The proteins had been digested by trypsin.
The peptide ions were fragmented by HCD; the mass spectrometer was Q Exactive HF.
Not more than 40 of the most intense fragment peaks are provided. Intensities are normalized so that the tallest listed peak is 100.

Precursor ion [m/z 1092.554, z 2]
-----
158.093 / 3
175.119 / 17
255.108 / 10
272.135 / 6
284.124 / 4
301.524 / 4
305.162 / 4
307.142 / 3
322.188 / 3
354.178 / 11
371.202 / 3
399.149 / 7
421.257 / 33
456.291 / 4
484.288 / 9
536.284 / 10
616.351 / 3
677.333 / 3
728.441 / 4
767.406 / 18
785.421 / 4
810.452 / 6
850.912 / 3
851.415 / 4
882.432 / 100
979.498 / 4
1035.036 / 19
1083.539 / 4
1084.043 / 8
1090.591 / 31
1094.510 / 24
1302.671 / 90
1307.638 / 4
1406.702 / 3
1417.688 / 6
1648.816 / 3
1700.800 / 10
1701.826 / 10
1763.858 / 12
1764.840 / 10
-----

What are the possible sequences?
- DRVLPGEDPDAAAVLEDVFR: high

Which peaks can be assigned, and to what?
882.432  b8
1302.671  y12
421.257  y3
1090.591  y10
1094.510  b10
1035.036  y19^2
767.406  b7
175.119  y1
1763.858  b17
354.178  b3-17
536.284  y4
255.108  b2-17
1700.800  y16
484.288  b4
1084.043  p-17^2
399.149  internal-PGED
1417.688  y13
272.135  b2
1083.539  p-18^2
1307.638  b13
284.124  internal-PGE
851.415  y16^2 iso1
305.162  y2-17
456.291  a4
1648.816  b16
158.093  y1-17
850.912  y16^2
371.202  b3
322.188  y2
1406.702  b14

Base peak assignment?
At m/z 882.432: b8, corresponding to the first 8 residues (DRVLPGED), charge 1+.

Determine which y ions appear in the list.
y1, y2, y3, y4, y10, y12, y13, y16 and y19.

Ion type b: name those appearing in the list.
b2, b3, b4, b7, b8, b10, b13, b14, b16 and b17.

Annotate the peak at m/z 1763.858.
The ion observed at m/z 1763.858 is b17. It represents the first 17 residues (DRVLPGEDPDAAAVLED), charge 1+.